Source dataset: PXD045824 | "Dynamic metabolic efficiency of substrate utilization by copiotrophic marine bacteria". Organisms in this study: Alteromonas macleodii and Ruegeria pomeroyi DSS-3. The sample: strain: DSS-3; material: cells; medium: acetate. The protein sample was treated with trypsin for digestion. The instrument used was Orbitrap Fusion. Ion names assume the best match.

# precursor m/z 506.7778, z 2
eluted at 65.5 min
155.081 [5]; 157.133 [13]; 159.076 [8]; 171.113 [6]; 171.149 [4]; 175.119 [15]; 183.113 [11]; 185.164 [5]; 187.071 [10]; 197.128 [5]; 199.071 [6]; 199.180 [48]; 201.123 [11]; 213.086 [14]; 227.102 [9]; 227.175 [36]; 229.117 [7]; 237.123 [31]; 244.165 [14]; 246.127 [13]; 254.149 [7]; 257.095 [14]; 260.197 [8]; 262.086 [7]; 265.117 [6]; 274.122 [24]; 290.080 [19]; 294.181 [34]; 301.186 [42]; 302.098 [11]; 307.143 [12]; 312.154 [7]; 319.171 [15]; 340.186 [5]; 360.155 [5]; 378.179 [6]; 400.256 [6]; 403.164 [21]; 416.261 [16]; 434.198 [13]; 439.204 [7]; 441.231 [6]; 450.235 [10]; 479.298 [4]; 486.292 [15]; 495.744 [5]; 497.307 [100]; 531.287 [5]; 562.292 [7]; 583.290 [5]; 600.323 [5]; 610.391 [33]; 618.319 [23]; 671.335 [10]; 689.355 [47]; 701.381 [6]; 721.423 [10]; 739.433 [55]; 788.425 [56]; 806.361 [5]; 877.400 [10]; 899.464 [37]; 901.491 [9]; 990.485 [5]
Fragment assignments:
497.307,y5
739.433,y7
301.186,y3
899.464,y8
610.391,y6
274.122,b2
403.164,b3
244.165,y2
246.127,a2
450.235,y8²⁺
721.423,y7-H2O
254.149,int PVG
400.256,y4
441.231,y8-H2O²⁺
340.186,int EIP
Candidate sequences:
  LC(+57.02)EIPVGPK - confident, 99%
PTMs: carbamidomethylation on C2
Elemental formula: C45H77N11O13S
Calculated mass: 1011.5423 Da
Error: -1.2 ppm
Measured neutral mass: 1011.541 Da
Order taken from the database: P8-K9